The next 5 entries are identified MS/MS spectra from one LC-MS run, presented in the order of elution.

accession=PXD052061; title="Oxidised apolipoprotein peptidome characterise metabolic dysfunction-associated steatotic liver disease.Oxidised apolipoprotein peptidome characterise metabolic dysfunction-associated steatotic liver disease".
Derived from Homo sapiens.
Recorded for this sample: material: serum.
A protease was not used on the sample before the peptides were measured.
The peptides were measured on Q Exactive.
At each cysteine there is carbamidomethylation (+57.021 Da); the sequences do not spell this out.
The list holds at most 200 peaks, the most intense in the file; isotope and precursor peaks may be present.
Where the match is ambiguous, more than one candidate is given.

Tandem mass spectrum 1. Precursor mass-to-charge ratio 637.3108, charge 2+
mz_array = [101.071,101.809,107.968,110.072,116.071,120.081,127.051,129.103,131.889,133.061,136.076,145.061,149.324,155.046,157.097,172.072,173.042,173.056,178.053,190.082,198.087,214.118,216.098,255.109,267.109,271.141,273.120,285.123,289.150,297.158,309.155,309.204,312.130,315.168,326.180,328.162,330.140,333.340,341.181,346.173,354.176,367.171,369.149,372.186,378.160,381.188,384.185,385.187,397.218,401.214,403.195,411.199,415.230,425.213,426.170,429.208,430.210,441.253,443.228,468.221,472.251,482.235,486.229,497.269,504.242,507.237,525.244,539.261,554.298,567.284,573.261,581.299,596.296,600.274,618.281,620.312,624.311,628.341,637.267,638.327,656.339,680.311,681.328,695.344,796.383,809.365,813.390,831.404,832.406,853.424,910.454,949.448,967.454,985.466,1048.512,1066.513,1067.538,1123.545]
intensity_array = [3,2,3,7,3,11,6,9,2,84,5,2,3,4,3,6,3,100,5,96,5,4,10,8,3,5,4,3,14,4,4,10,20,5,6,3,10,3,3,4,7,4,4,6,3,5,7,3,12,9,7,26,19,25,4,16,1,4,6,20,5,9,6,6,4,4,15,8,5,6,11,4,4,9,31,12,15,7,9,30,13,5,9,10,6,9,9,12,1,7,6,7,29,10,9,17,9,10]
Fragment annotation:
y1 +N	133.061
y2 +G	190.082
y3 +V	289.150
y4 +G	346.173
y5 +G	403.195
y6 +T	504.242
y8 +GG	618.281
y11 +GGV	831.404
b3 +GGT	216.098
b4 +G	273.120
b5 +G	330.140
b6 +I	443.228
b9 +GGV	656.339
b14	985.466
y2-H2O	172.072
y2-NH3	173.056
y3-H2O	271.141
y4-H2O	328.162
y6-H2O	486.229
y8-H2O	600.274
y11-H2O	813.390
b3-H2O	198.087
b4-H2O	255.109
b5-H2O	312.130
b6-H2O	425.213
b7-H2O	482.235
b8-H2O	539.261
b10-H2O	695.344
b12-H2O	853.424
b14-H2O	967.454
b15-H2O	1066.513
b16-H2O	1123.545
a6	415.230
a9	628.341
internal GV-CO	129.103
internal GV	157.097
internal GGV	214.118
internal VGGT	315.168
y11 M+1	832.406
Candidate: GGTGGIGGVGGTGGVGN
Posterior probability: 99%
PTMs: none
Backbone bonds with an ion: 11 of 16
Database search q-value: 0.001
Protein: Multimerin-1 (MMRN1, Q13201)
Stretches of unproven order: G1-T3, G7-V9

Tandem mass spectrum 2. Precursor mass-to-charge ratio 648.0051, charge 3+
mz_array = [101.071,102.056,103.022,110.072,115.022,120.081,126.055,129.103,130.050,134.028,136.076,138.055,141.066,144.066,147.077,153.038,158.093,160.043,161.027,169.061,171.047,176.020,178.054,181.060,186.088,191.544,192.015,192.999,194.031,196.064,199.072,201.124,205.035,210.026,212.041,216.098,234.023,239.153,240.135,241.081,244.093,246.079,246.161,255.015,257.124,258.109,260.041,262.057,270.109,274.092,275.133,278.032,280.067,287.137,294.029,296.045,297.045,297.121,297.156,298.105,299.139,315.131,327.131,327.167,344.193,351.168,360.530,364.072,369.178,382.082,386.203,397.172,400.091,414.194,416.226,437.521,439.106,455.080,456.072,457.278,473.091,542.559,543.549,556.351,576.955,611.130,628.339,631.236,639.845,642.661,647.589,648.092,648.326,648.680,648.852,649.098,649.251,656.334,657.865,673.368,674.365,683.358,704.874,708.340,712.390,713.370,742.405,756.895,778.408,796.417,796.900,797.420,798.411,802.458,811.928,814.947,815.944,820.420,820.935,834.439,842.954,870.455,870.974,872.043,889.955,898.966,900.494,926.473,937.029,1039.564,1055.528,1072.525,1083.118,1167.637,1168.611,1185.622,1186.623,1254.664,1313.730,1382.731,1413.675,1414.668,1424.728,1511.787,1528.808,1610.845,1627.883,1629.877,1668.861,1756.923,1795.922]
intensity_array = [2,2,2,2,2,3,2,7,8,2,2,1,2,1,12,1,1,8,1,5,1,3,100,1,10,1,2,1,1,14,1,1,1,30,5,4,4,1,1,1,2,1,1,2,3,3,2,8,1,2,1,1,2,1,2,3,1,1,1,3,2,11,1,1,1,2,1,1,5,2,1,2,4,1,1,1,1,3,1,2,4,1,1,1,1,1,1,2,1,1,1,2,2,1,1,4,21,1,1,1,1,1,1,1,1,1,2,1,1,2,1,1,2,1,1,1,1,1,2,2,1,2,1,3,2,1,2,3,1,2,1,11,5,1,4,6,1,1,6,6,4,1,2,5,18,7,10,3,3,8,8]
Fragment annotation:
y1 +Q	147.077
y2 +Q	275.133
y5 +REL	673.368
y7 +NL	900.494
y9 +GD	1072.525
y10 +I	1185.622
y11 +K	1313.730
y13 +SQ	1528.808
y14 +V	1627.883
y15 +E	1756.923
b2 +AN	186.088
b3 +E	315.131
b4 +V	414.194
b8	870.455
b13²⁺	713.370
b15²⁺ +EL	834.439
b16 +Q	1795.922
y1-NH3	130.050
y2-H2O	257.124
y2-NH3	258.109
y5-NH3	656.334
y9-NH3	1055.528
y10-NH3	1168.611
y12-NH3	1424.728
y12-H2O²⁺	712.390
y13-NH3	1511.787
y14-NH3	1610.845
b2-NH3	169.061
b3-H2O	297.121
b3-NH3	298.105
b4-NH3	397.172
b13-NH3²⁺	704.874
b16-NH3²⁺	889.955
a2	158.093
a3	287.137
a4	386.203
internal SQK	344.193
internal SQKI	457.278
imm(Q)	101.071
imm(E)	102.056
y5 M+1	674.365
y10 M+1	1186.623
Candidate: ANEVSQKIGDNLRELQQ
Posterior probability: 99%
PTMs: none
Backbone bonds with an ion: 11 of 16
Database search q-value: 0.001
Protein: Apolipoprotein A-IV (APOA4, P06727)
Stretches of unproven order: A1-N2, S5-Q6, G9-D10, N11-L12, E14-L15

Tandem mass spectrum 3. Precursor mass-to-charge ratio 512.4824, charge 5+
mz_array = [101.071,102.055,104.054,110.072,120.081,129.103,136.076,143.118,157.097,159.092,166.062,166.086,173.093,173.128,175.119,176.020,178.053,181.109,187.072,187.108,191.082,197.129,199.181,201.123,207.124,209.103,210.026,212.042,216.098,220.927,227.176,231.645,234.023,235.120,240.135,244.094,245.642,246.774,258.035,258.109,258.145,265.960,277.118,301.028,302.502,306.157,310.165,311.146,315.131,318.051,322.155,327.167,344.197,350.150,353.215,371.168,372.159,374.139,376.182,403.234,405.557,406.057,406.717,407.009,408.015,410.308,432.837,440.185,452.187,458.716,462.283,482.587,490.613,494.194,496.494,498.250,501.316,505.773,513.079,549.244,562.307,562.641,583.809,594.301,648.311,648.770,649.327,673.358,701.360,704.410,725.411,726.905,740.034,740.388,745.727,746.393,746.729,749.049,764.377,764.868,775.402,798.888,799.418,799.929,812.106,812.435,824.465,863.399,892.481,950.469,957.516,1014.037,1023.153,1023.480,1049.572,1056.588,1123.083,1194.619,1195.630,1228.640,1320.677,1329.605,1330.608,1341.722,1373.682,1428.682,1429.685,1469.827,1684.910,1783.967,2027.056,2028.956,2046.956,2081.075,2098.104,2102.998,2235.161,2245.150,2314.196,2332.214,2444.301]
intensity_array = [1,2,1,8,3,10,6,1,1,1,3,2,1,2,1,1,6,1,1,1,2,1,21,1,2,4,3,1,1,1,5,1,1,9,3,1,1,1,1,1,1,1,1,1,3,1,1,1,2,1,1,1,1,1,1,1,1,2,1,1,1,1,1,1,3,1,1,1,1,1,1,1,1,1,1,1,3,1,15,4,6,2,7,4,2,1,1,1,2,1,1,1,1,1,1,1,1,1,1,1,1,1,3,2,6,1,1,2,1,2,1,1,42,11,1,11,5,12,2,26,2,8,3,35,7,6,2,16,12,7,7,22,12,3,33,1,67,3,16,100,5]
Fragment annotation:
y1 +R	175.119
y5	673.358
y8 +NLR	1056.588
y10 +GD	1228.640
y11 +I	1341.722
y12 +K	1469.827
y12³⁺	490.613
y14 +SQ	1684.910
y14³⁺	562.307
y15 +V	1783.967
y15²⁺	892.481
y17 +NE	2027.056
y17²⁺	1014.037
y18 +A	2098.104
y19 +H	2235.161
y19³⁺	745.727
y20 +P	2332.214
b2 +LL	227.176
b7	775.402
y6-NH3²⁺	406.717
y12-NH3²⁺	726.905
y18-NH3	2081.075
y20-H2O	2314.196
a2	199.181
internal HA-CO	181.109
internal VS	187.108
internal PH-CO	207.124
internal HA	209.103
internal SQ	216.098
internal PH	235.120
internal NE	244.094
internal PHA	306.157
internal ANE	315.131
internal HANE	452.187
internal PHANE	549.244
internal PHANEV	648.311
imm(Q)	101.071
imm(E)	102.055
imm(H)	110.072
y14³⁺ M+1	562.641
Candidate: LLPHANEVSQKIGDNLRELQQR
Posterior probability: 99%
PTMs: none
Backbone bonds with an ion: 12 of 21
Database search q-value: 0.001
Protein: Apolipoprotein A-IV (APOA4, P06727)
Stretches of unproven order: N6-E7, S9-Q10, G13-D14, N15-R17, E18-Q21

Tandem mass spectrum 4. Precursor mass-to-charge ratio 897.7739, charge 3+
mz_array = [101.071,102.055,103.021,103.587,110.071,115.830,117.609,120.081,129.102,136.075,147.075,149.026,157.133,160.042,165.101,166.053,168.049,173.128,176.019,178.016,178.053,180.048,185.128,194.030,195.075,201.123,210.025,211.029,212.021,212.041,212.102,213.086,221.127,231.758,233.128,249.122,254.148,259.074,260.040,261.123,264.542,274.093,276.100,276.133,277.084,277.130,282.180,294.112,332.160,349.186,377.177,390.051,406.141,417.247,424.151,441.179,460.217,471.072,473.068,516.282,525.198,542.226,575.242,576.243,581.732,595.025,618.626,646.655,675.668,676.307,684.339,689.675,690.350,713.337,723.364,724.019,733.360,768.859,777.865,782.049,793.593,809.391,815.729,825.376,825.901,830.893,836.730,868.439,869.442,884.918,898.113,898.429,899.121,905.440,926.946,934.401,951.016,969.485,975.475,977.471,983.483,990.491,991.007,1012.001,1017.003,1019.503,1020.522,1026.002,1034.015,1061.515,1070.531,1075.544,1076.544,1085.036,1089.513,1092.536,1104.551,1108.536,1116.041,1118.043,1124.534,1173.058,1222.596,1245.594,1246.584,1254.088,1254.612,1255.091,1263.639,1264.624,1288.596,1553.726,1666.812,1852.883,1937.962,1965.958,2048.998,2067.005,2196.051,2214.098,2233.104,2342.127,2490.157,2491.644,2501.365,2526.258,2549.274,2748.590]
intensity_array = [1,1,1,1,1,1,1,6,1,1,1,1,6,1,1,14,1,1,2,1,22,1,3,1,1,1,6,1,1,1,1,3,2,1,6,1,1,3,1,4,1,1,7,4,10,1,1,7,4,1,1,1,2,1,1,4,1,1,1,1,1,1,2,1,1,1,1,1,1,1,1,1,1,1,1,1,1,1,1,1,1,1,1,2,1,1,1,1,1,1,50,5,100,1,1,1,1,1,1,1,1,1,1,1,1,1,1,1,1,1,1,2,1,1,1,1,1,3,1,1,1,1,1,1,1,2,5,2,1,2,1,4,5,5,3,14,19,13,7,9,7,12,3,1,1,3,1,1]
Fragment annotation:
y1 +M[+15.9949]	166.053
y2 +Q	294.112
y3 +F	441.179
y4 +T	542.226
y21²⁺	1254.088
b2 +LA	185.128
b3 +P	282.180
b5 +YA	516.282
b17²⁺	990.491
b19²⁺ +GL	1075.544
b22 +TFQ	2526.258
b22²⁺	1263.639
y2-H2O	276.100
y2-NH3	277.084
y3-NH3	424.151
y4-NH3	525.198
y21-NH3	2490.157
b20-H2O	2233.104
a2	157.133
internal APY	332.160
internal PYAQ	460.217
internal PYAQD	575.242
imm(Q)	101.071
imm(E)	102.055
imm(H)	110.071
imm(F)	120.081
imm(Y)	136.075
internal PYAQD M+1	576.243
Candidate: LAPYAQDTQEKLNHQLEGLTFQM[+15.9949]
Posterior probability: 90%
PTMs: oxidation on M23
Backbone bonds with an ion: 8 of 22
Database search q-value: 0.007
Protein: Apolipoprotein A-IV (APOA4, P06727)
Stretches of unproven order: L1-A2, Y4-A5, Q6-E17, G18-L19

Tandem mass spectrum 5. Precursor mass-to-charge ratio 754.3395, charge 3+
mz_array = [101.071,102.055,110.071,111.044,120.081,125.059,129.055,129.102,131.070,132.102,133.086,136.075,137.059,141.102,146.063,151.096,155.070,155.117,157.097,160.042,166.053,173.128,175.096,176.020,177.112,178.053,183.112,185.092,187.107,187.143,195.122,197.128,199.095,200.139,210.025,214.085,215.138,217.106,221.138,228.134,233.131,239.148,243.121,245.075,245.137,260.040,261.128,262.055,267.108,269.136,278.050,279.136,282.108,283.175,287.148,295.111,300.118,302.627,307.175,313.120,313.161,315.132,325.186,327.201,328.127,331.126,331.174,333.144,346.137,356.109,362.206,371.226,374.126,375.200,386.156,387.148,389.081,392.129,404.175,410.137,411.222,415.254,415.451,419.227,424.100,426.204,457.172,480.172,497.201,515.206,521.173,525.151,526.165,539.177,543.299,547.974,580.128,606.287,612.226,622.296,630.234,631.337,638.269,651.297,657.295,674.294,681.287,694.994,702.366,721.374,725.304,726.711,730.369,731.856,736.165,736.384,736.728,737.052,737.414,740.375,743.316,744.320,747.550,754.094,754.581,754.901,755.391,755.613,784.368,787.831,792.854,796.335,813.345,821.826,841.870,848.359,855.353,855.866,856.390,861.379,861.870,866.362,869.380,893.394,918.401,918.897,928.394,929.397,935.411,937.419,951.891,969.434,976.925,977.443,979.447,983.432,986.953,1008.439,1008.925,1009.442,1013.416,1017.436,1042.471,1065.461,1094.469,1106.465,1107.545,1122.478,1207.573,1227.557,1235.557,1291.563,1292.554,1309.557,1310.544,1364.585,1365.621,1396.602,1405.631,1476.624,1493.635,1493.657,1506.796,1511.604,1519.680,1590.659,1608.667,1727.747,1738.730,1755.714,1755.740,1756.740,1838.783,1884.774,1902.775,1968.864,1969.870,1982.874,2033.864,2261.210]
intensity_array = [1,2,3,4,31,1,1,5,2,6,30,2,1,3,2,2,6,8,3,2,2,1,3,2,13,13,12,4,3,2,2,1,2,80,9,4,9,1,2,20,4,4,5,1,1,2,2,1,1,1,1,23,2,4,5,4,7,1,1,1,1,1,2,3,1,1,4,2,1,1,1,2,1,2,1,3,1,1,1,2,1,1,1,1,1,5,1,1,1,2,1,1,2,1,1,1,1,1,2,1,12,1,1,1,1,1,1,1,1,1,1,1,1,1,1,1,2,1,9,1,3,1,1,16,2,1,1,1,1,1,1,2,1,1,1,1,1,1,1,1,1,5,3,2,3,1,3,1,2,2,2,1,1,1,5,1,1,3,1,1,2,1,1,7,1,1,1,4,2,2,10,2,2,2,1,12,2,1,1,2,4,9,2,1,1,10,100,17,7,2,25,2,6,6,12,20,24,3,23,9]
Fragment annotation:
y1 +L	132.102
y2 +M[+15.9949]	279.136
y3 +F	426.204
y8	969.434
y9 +H	1106.465
y11 +GQ	1291.563
y13 +DL	1519.680
y18	2033.864
y18²⁺	1017.436
b2 +NL	228.134
b3 +P	325.186
b14²⁺	731.856
b17²⁺ +EED	918.401
b18 +F	1982.874
b19²⁺ +M[+15.9949]	1065.461
y2-CH4SO	215.138
y2-H2O	261.128
y3-CH4SO	362.206
y11-CH4SO	1227.557
y18-CH4SO	1969.870
y18-H2O²⁺	1008.439
y18-NH3²⁺	1008.925
b3-H2O	307.175
b7-NH3	725.304
b18-NH3²⁺	983.432
a2	200.139
internal PSD-H2O	282.108
internal PSD	300.118
internal DSQ	331.126
internal PSDS	387.148
internal DFM[+15.9949]	410.137
internal PSDSQ	515.206
internal EDFM[+15.9949]	539.177
internal PSDSQD	630.234
imm(Q)	101.071
imm(E)	102.055
imm(H)	110.071
imm(F)	120.081
b17²⁺ M+1	918.897
Candidate: NLPSDSQDLGQHGLEEDFM[+15.9949]L
Posterior probability: 90%
PTMs: oxidation on M19
Backbone bonds with an ion: 10 of 19
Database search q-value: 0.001
Protein: Serglycin (SRGN, P10124)
Stretches of unproven order: N1-L2, S4-Q7, D8-L9, G10-Q11, G13-L14, E15-D17